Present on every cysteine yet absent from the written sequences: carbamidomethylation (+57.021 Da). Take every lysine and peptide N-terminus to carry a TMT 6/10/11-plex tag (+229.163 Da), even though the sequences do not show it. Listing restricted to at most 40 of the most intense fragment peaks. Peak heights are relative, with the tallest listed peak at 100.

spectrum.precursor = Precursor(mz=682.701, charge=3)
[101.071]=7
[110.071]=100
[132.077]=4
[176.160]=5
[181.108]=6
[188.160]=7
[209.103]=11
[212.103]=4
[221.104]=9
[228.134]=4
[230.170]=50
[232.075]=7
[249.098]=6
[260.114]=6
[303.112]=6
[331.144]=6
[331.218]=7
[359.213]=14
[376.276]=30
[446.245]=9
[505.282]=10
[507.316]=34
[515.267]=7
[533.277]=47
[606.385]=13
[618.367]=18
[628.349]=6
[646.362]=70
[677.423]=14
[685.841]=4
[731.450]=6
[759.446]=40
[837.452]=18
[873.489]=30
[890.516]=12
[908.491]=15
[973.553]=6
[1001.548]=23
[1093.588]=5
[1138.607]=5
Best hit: ESSLLNQHACAVMK (confident)
Theoretical neutral mass: 2045.0804 Da | Intensity explained: 91% | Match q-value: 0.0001 | Taxon: Homo sapiens | Precursor neutral mass: 2045.081 Da | Residues whose order the peaks leave open: none
Peak assignments: [(101.071, "immonium Q"), (110.071, "immonium H"), (181.108, "HA-CO internal"), (209.103, "HA internal"), (228.134, "LN internal"), (230.170, "whole tag"), (232.075, "AC internal"), (303.112, "ACA internal"), (331.144, "CAV internal"), (331.218, "a1"), (359.213, "b1"), (376.276, "y1"), (446.245, "b2"), (505.282, "a3"), (507.316, "y2"), (515.267, "b3-H2O"), (533.277, "b3"), (606.385, "y3"), (618.367, "a4"), (628.349, "b4-H2O"), (646.362, "b4"), (677.423, "y4"), (731.450, "a5"), (759.446, "b5"), (837.452, "y5"), (873.489, "b6"), (908.491, "y6"), (973.553, "a7"), (1001.548, "b7"), (1138.607, "b8")]

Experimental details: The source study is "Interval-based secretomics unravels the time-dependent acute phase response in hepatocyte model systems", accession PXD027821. The sample comes from Homo sapiens. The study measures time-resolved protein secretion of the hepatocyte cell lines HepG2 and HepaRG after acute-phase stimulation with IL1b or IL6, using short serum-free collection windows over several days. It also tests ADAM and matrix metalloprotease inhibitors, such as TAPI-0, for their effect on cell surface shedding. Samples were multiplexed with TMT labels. Secretomes dried, processed by SP3, digested with trypsin/LysC, TMT-labelled, pooled, high-pH reversed-phase fractionated into 8 fractions; nanoLC C18 50 cm, DDA on Q Exactive Plus or Orbitrap Fusion Lumos. Recorded for this sample: material: secretome (cell culture supernatant). Cleaved with trypsin.